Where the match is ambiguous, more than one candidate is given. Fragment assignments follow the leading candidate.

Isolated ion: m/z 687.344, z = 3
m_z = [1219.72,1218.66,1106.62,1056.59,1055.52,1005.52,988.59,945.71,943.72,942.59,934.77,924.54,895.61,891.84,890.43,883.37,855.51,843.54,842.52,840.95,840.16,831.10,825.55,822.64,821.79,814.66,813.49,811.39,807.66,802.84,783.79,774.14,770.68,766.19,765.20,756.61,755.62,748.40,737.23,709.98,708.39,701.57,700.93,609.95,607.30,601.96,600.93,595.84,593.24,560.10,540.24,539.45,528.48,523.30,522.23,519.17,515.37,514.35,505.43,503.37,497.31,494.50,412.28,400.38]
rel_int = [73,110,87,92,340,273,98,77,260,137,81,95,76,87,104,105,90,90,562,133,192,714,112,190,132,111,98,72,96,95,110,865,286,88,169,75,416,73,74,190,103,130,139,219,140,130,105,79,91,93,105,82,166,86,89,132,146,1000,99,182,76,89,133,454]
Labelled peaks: y3 at 400.38, y4-NH3 at 497.31, y8++ at 503.37, y4 at 514.35, y4 iso1 at 515.37, b10++ at 528.48, y9++ at 560.10, b11++ at 609.95, b7 at 708.39, b13++ at 709.98, y6 at 755.62, y6 iso1 at 756.61, b14++ at 774.14, b15++ at 831.10, y7 at 842.52, y7 iso1 at 843.54, b8 at 855.51, b9 at 942.59, b17++ at 943.72, y16++ at 945.71, y8-NH3 at 988.59, y8 at 1005.52, b10 at 1055.52, b10 iso1 at 1056.59, b11 at 1218.66, b11 iso1 at 1219.72
Assignment: AVHN(deam)GVEFSLYSIQNPQR 90%
Monoisotopic mass: 2059.0123 Da
Explained intensity: 62%
Bond coverage: 11 of 17
Protein match: Putative lactoylglutathione lyase (Bd2520, Q6MK89)
Taxon: Bdellovibrio bacteriovorus
Measured neutral mass: 2059.010 Da
Stretches of unproven order: A1-V2, H3-E7, P16-Q17

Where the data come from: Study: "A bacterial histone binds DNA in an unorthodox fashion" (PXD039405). Experimental condition: organism: Bdellovibrio bacteriovorus; material: cells; extract: sucrose gradient top fraction (soluble cytosolic proteins); method: LTQ Orbitrap Velos, CID, 120 min stepped gradient. The digest was prepared with trypsin. The experiment used CID for fragmentation. Fragments were measured at unit resolution, so match them within 0.5 m/z.